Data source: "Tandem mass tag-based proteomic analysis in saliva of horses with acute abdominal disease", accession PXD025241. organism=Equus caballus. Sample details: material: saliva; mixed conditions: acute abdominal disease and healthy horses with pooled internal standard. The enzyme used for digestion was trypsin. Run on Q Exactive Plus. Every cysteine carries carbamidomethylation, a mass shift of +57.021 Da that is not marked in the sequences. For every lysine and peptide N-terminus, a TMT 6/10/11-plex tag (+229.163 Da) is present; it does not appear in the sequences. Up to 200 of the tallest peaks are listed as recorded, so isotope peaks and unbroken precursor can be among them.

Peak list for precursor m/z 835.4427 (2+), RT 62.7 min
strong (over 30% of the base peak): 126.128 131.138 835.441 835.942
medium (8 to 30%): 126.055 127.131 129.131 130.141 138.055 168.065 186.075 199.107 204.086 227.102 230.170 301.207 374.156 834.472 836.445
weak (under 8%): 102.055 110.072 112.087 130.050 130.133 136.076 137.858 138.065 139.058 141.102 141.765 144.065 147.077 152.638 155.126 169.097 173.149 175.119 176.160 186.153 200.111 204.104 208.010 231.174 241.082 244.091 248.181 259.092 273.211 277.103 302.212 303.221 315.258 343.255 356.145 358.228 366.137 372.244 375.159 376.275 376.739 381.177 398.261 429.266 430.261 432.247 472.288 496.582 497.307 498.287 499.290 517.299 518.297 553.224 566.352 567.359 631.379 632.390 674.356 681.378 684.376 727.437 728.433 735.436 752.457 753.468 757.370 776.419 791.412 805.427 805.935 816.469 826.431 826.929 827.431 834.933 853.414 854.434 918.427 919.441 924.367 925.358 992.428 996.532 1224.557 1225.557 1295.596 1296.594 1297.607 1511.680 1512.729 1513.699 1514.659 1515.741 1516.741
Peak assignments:
175.119: y_1
752.457: y_4
996.532: y_6
343.255: b_1
674.356: b_4
918.427: b_6
735.436: y_4-NH3
315.258: a_1
826.431: precursor-H2O²⁺
826.929: precursor-NH3²⁺
835.441: precursor²⁺
102.055: imm E
112.087: imm R-NH3
136.076: imm Y
230.170: intact tag
126.128: reporter
127.131: reporter
129.131: reporter
130.133: reporter
130.141: reporter
131.138: reporter
231.174: intact tag iso1
827.431: precursor-NH3²⁺ iso1
835.942: precursor²⁺ iso1
836.445: precursor²⁺ iso2
Call: LESDEDGKYR (confidence 65%); alternatively none of these (confidence 35%)